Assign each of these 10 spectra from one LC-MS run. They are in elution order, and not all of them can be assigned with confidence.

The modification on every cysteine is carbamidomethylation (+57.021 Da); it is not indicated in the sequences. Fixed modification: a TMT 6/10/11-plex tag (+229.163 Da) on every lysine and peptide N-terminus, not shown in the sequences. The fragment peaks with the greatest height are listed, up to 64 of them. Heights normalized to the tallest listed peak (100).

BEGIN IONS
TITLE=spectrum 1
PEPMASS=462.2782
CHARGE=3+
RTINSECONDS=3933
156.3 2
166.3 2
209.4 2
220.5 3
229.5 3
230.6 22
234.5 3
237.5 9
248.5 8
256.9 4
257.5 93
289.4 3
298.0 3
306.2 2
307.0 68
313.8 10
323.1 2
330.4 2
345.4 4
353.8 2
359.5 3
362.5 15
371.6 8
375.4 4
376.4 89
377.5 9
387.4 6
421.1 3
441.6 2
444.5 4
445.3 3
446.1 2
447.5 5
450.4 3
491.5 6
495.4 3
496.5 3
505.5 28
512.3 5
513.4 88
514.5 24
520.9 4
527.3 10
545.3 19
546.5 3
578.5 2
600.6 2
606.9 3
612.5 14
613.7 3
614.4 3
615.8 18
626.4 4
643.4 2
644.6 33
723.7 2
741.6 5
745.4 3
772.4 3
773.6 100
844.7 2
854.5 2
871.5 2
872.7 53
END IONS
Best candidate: DVTVEVHK (near certain, 99%)
Modified residues: only the fixed ones
Molecular formula: C56[13C]8H107N13[15N]2O18
Source protein: Protein ARV (PAPYR_5407, A0ABQ8UI20)
Protein positions: 428-435
Observed mass: 1383.813 Da
Order not fixed by the main ion series: none
Peak identities:
- 773.6: b5
- 257.5: y2++
- 376.4: y1
- 513.4: y2
- 307.0: y3++
- 872.7: b6
- 644.6: b4
- 505.5: b7++
- 514.5: y2 13C
- 545.3: b3
- 362.5: y4-H2O++
- 612.5: y3
- 313.8: b4-H2O++
- 527.3: b3-H2O
- 377.5: y1 13C
- 371.6: y4++
- 387.4: b5++
- 741.6: y4
- 444.5: b2
- 345.4: b1
- 520.9: y7++
- 495.4: y2-H2O
- 421.1: y5++
- 546.5: b3 13C

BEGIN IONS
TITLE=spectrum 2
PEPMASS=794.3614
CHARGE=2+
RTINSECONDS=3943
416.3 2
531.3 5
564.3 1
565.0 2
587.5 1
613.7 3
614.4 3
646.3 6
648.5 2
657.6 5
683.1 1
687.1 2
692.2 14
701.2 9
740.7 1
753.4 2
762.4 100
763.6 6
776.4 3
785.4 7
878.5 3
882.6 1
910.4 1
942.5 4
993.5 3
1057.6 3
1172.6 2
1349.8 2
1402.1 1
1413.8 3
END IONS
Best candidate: ADDDTYM(+15.99)QLDR (very likely, 90%)
Modified residues: oxidation on M7
Molecular formula: C62[13C]4H103N16[15N]O26S
Source protein: Hexosyltransferase (PAPYR_10040, A0ABQ8U6T3)
Protein positions: 199-209
Observed mass: 1586.708 Da
Order not fixed by the main ion series: A1-D2, T5-D10
Peak identities:
- 785.4: p-H2O++
- 646.3: b4
- 942.5: y7
- 1413.8: b10
- 416.3: b2

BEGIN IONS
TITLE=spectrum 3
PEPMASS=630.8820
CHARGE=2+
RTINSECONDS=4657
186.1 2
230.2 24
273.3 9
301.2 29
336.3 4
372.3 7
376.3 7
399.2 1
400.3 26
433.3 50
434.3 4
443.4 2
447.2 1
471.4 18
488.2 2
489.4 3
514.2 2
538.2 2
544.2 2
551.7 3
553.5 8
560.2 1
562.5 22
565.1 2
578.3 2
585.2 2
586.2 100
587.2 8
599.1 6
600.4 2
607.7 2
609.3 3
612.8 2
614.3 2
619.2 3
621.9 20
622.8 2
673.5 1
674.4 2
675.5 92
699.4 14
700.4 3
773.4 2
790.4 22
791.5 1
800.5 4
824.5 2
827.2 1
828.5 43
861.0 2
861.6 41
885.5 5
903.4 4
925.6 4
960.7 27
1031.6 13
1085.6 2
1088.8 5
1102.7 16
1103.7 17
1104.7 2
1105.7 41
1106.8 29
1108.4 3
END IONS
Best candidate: AVADLEGK (near certain, 99%)
Modified residues: only the fixed ones
Molecular formula: C50[13C]8H99N11[15N]2O17
Source protein: Ribosome assembly protein Noc2 (PAPYR_4195, A0ABQ8UNC4)
Protein positions: 594-601
Observed mass: 1259.749 Da
Order not fixed by the main ion series: none
Peak identities:
- 586.2: b4
- 675.5: y4
- 433.3: y2
- 828.5: b6
- 861.6: y6
- 301.2: b1
- 960.7: y7
- 400.3: b2
- 790.4: y5
- 562.5: y3
- 621.9: p-H2O++
- 471.4: b3
- 699.4: b5
- 273.3: a1
- 587.2: b4 13C
- 376.3: y1
- 372.3: a2
- 885.5: b7
- 800.5: a6
- 434.3: y2 13C
- 700.4: b5 13C
- 443.4: a3
- 791.5: y5 13C

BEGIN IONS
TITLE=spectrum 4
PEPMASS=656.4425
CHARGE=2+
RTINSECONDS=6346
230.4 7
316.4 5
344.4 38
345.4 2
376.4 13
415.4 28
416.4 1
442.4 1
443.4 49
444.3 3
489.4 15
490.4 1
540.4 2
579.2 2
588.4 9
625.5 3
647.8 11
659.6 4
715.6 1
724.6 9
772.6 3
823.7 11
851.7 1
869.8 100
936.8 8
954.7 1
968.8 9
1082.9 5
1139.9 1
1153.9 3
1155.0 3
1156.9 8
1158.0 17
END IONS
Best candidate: NVPLAVLK (near certain, 99%)
Modified residues: only the fixed ones
Molecular formula: C56[13C]8H112N12[15N]2O14
Source protein: 40S ribosomal protein S27a (PAPYR_4558, A0ABQ8UM12)
Protein positions: 41-48
Observed mass: 1310.870 Da
Order not fixed by the main ion series: none
Peak identities:
- 869.8: y6
- 443.4: b2
- 344.4: b1
- 415.4: a2
- 489.4: y2
- 376.4: y1
- 647.8: p-H2O++
- 823.7: b6
- 588.4: y3
- 724.6: b5
- 968.8: y7
- 936.8: b7
- 316.4: a1
- 659.6: y4
- 772.6: y5
- 625.5: a4
- 444.3: b2 13C
- 540.4: b3
- 851.7: y6-H2O
- 490.4: y2 13C

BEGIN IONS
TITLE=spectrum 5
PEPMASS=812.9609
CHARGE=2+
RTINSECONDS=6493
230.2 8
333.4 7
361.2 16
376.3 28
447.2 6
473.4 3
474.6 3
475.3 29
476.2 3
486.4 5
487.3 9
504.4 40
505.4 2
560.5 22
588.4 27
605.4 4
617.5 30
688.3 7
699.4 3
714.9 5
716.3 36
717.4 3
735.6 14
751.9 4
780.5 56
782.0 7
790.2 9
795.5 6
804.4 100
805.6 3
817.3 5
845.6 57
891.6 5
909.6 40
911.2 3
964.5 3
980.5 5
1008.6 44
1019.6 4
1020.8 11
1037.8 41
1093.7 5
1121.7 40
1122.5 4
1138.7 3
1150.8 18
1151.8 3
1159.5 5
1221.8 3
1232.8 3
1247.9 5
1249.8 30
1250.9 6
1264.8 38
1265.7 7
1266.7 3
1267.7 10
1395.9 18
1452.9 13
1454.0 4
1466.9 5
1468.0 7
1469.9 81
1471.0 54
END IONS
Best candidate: MNLQEYIQK (near certain, 99%)
Modified residues: only the fixed ones
Molecular formula: C67[13C]8H123N15[15N]2O20S
Source protein: Ubiquitinconjugating enzyme subfamily protein (PAPYR_6789, A0ABQ8UK41)
Protein positions: 708-716
Observed mass: 1623.907 Da
Order not fixed by the main ion series: none
Peak identities:
- 804.4: p-H2O++
- 845.6: b5
- 780.5: y4
- 1008.6: b6
- 1037.8: y6
- 504.4: y2
- 909.6: y5
- 1121.7: b7
- 1264.8: y8
- 716.3: b4
- 617.5: y3
- 1249.8: b8
- 475.3: b2
- 376.3: y1
- 588.4: b3
- 560.5: a3
- 1150.8: y7
- 361.2: b1
- 487.3: y2-NH3
- 333.4: a1
- 1265.7: y8 13C
- 1250.9: b8 13C
- 1093.7: a7
- 891.6: y5-H2O
- 980.5: a6
- 486.4: y2-H2O
- 1122.5: b7 13C
- 1019.6: y6-H2O
- 1151.8: y7 13C
- 1221.8: a8
- 717.4: b4 13C
- 699.4: b4-NH3
- 1232.8: b8-NH3
- 476.2: b2 13C
- 505.4: y2 13C

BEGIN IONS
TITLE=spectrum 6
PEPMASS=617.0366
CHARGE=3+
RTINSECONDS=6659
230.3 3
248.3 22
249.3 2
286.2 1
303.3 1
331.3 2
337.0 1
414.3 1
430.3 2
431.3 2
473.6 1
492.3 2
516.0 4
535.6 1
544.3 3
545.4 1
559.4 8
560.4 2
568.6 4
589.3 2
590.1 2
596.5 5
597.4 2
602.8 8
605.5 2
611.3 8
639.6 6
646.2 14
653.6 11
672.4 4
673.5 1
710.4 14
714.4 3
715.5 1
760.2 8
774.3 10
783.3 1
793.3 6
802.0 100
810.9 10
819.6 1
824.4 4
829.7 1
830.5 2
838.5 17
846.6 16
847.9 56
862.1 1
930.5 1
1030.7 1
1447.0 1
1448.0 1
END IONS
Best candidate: TQFIALRDEVAK (toss-up, 50%); alternatively other (toss-up, 50%)
Observed mass: 1848.088 Da
Peak identities:
- 611.3: p-H2O+++
- 760.2: y11++
- 230.3: b2++
- 331.3: b1
- 431.3: a2

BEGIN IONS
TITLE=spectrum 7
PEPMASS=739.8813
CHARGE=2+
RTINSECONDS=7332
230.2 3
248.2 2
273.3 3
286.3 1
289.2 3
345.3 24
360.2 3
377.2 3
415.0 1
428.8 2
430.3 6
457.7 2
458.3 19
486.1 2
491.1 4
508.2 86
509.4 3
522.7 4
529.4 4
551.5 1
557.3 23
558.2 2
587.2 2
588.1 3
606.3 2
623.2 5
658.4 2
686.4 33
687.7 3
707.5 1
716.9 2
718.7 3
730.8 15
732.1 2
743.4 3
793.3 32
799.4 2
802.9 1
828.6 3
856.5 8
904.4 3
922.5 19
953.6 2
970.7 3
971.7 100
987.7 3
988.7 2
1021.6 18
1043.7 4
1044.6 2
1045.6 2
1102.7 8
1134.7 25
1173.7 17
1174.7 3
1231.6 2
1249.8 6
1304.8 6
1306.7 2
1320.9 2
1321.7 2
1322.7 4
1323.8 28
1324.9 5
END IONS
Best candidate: DLVEGLDMAMR (near certain, 99%)
Modified residues: only the fixed ones
Molecular formula: C59[13C]4H108N15[15N]O20S2
Source protein: CCT-theta (PAPYR_2880, A0ABQ8UNA1)
Protein positions: 115-125
Observed mass: 1477.748 Da
Order not fixed by the main ion series: none
Peak identities:
- 971.7: b7
- 508.2: y4
- 686.4: b4
- 793.3: y7
- 1134.7: y10
- 345.3: b1
- 557.3: b3
- 458.3: b2
- 922.5: y8
- 1021.6: y9
- 1173.7: b9
- 730.8: p-H2O++
- 1102.7: b8
- 856.5: b6
- 430.3: a2
- 1304.8: b10
- 623.2: y5
- 529.4: a3
- 743.4: b5
- 904.4: y8-H2O
- 289.2: y2-NH3
- 828.6: a6
- 377.2: y3
- 1174.7: b9 13C
- 658.4: a4
- 558.2: b3 13C

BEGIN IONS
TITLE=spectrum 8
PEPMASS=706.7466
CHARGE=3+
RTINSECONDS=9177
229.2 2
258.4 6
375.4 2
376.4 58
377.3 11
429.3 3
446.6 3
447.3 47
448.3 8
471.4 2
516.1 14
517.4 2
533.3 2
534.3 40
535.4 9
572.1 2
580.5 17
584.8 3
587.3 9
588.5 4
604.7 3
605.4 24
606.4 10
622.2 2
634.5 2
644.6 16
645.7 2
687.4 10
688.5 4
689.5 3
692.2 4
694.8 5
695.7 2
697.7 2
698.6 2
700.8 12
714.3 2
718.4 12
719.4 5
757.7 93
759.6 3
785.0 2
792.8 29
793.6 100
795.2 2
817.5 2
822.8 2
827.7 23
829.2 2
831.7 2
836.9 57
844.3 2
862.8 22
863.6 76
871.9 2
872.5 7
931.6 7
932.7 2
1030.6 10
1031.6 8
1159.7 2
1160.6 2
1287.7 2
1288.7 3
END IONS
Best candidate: QITDPFVEQLLASAK (near certain, 99%)
Modified residues: only the fixed ones
Molecular formula: C91[13C]8H162N20[15N]2O28
Source protein: Protein kinase domain-containing protein (PAPYR_4837, A0ABQ8UPN3)
Protein positions: 325-339
Observed mass: 2117.218 Da
Order not fixed by the main ion series: Q1-D4, P5-F6
Peak identities:
- 757.7: b11++
- 376.4: y1
- 836.9: b13++
- 447.3: y2
- 534.3: y3
- 792.8: b12++
- 605.4: y4
- 827.7: b13-H2O++
- 862.8: b14-H2O++
- 580.5: b8++
- 644.6: b9++
- 516.1: b7++
- 718.4: y5
- 377.3: y1 13C
- 1030.6: b7
- 687.4: b4
- 606.4: y4 13C
- 535.4: y3 13C
- 587.3: y4-H2O
- 448.3: y2 13C
- 1031.6: b7 13C
- 931.6: b6
- 719.4: y5 13C
- 688.5: b4 13C
- 588.5: y4-H2O 13C
- 429.3: y2-H2O
- 517.4: y3-NH3
- 932.7: b6 13C
- 1159.7: b8
- 1287.7: b9

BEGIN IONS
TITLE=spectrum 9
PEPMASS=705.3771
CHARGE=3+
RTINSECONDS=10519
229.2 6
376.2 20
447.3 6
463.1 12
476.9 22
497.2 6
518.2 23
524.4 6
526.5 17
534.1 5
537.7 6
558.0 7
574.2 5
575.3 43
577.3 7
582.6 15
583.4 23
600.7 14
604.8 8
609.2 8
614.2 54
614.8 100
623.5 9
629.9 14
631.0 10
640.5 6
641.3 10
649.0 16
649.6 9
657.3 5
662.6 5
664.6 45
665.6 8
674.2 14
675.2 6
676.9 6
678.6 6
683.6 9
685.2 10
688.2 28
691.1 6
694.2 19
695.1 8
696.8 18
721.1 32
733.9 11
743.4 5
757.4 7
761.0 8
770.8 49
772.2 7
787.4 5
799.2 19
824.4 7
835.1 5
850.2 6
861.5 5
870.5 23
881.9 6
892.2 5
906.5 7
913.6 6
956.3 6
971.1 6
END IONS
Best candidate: AASFM(+15.99)QAVLYLVGDLDR (very likely, 90%)
Modified residues: oxidation on M5
Molecular formula: C92[13C]4H153N22[15N]O28S
Source protein: Glycosyl group 1 family protein (PAPYR_8754, A0ABQ8UA14)
Protein positions: 1997-2013
Observed mass: 2113.109 Da
Order not fixed by the main ion series: A1-A7, D14-R17
Peak identities:
- 770.8: b12++
- 664.6: b10++
- 575.3: y5
- 721.1: b11++
- 518.2: y4
- 476.9: b7++
- 799.2: b13++
- 526.5: b8++
- 582.6: b9++
- 674.2: y6
- 675.2: y6 13C
- 657.3: y6-NH3
- 787.4: y7

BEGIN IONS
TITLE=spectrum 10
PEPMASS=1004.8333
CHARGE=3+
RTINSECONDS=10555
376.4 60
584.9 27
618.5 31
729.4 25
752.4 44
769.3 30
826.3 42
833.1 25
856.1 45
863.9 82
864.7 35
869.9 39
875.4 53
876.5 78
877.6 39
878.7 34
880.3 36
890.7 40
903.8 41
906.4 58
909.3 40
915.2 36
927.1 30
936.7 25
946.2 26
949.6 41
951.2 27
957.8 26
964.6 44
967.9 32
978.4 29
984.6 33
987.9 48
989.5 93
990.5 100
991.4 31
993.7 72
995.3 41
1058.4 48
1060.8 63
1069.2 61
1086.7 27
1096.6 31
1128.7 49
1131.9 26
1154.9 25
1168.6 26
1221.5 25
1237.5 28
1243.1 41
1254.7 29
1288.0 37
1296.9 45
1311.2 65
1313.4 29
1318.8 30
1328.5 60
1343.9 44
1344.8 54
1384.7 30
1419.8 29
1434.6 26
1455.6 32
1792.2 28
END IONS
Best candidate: YPWCEMAESATNGPTVLFLQELAR (very likely, 90%)
Modified residues: only the fixed ones
Molecular formula: C132[13C]4H207N32[15N]O40S2
Source protein: Beta-alanine synthase (PAPYR_7641, A0ABQ8UCJ0)
Protein positions: 136-159
Observed mass: 3011.478 Da
Order not fixed by the main ion series: Y1-M6, A7-N12, P14-V16, F18-A23
Peak identities:
- 989.5: y8
- 863.9: b13++
- 876.5: y7
- 1069.2: b17++
- 1343.9: y12
- 877.6: y7 13C
- 1096.6: b6
- 1318.8: b21-H2O++
- 1419.8: b23++
- 729.4: y6 or y13++

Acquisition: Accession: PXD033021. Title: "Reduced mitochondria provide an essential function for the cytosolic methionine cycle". The material is from Paratrimastix pyriformis. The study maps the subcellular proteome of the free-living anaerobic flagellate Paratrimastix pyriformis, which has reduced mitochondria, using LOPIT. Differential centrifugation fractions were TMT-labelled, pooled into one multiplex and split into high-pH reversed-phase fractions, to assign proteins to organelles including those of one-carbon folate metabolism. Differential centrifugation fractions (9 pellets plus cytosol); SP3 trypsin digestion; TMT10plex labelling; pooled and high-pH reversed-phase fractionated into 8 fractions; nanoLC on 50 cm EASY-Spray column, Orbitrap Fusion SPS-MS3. Sample conditions: material: cells; tmt channels: differential centrifugation subcellular fractions (LOPIT). The peptides come from proteins digested with trypsin. Instrument used: Orbitrap Fusion. Fragmentation used: CID. Expect fragment mass errors of up to 0.5 m/z.